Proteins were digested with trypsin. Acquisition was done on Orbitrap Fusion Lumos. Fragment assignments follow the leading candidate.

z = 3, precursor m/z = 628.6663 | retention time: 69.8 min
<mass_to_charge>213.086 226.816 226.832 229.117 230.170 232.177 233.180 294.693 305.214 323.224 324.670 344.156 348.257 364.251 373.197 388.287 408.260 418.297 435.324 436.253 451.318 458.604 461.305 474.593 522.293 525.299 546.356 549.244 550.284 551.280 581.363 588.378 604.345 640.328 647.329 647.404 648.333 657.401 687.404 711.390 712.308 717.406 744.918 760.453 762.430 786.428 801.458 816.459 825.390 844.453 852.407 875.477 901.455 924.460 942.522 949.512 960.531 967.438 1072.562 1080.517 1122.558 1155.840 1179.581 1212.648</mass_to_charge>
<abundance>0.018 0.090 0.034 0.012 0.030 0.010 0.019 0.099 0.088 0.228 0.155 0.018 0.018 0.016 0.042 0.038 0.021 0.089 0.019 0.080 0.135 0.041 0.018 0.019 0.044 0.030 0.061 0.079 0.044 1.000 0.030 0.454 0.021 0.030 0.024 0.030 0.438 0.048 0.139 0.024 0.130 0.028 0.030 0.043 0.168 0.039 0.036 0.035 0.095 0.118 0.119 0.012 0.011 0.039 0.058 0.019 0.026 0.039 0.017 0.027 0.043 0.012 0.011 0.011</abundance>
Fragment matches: y5 (549.244); y6 (712.308); y7 (825.390); y8 (924.460); y10 (1122.558); b1 (418.297); b2 (546.356); b3 (647.404); b4 (762.430); b6 (960.531); y3-NH3 (344.156); b6-H2O (942.522); whole tag (305.214)
ID: [+304.2071]-LQTDPTVIYGMGER - secure
Modifications: a TMTpro tag on the N-terminus; Chemical formula: C76[13C]7H135N19[15N]2O26S; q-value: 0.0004; Residues whose order the peaks leave open: P5-T6, G10-R14